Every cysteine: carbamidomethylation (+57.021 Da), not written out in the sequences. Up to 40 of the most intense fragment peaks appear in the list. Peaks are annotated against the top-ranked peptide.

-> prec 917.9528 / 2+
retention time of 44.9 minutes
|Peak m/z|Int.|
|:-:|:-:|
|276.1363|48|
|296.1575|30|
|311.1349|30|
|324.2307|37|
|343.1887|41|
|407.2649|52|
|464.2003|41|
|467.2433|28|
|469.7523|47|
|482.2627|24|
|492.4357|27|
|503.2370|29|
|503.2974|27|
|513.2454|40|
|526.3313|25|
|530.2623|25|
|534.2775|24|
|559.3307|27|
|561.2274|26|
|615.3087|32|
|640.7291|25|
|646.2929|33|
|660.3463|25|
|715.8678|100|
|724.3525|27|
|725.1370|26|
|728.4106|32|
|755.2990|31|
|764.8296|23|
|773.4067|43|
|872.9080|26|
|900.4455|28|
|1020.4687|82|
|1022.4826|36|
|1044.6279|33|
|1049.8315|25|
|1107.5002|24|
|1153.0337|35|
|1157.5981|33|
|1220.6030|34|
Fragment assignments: y3 +ECR = 464.2003, y8 = 1020.4687, y9 +S = 1107.5002, y10 +L = 1220.6030, y12^2 +PI = 715.8678, b3 +GFA = 276.1363, b6 +EPI = 615.3087, b7 +L = 728.4106, int. PIL = 324.2307
Best candidate: GFAEPILSSLDQIECR (fairly high, 90%)
Mods: only the fixed ones; Molecular formula: C79H127N21O27S; Error: -1.1 ppm; Matched intensity: 31%; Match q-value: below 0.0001; Taxon: Caulobacter vibrioides; Neutral mass: 1833.891 Da; Residues whose order the peaks leave open: G1-A3, P5-I6, S9-I13, E14-R16

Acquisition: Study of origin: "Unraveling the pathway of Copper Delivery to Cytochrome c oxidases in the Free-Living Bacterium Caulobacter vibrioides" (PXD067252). Species sampled: Caulobacter vibrioides NA1000. Sample conditions: strain: NA1000; material: whole cells. Proteolysis was carried out with trypsin. Tandem mass spectra were obtained on timsTOF Pro.